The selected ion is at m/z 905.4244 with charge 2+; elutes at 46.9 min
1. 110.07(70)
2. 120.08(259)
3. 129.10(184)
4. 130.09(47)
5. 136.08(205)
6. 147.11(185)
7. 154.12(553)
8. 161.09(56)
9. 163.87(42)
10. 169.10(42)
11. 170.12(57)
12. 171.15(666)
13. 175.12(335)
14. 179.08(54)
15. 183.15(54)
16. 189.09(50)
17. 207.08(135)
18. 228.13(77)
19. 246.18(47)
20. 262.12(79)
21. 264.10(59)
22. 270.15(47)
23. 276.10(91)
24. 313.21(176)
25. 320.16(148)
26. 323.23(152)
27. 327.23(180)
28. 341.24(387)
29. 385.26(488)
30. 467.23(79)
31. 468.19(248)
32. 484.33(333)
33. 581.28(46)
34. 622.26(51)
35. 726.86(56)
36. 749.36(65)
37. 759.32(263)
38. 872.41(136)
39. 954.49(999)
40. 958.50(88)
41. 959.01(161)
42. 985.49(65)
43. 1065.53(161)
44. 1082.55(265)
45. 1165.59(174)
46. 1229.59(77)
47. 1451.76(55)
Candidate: [Carbamyl]-YGFGLM[Oxidation]QPEEDVPIR, 90%
Modifications: carbamylation on the N-terminus and oxidation on M6
Intensity explained: 49%
Bond coverage: 9 of 14
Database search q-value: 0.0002
Organism: Mus musculus
Measured neutral mass: 1808.834 Da
Order not shown by the fragments: F3-G4, P8-D11, P13-I14
Assignments: imm F (120.08) | imm Y (136.08) | y1 (175.12) | a1 (179.08) | b1 (207.08) | internal GFG (262.12) | b2 (264.10) | internal M[Oxidation]Q (276.10) | y3 (385.26) | b4 (468.19) | y4 (484.33) | b5 (581.28) | y8 (954.49) | y9-NH3 (1065.53) | y9 (1082.55) | y10-CH4SO (1165.59) | y10 (1229.59)

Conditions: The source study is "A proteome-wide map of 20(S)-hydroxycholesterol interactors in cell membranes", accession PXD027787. The sample was prepared from Mus musculus. The sample: strain: NIH3T3; material: cell lysate; extract: biotinylated 20(S)-hydroxycholesterol probe pulldown. The enzyme used for digestion was trypsin. The technique used to fragment the peptides was HCD.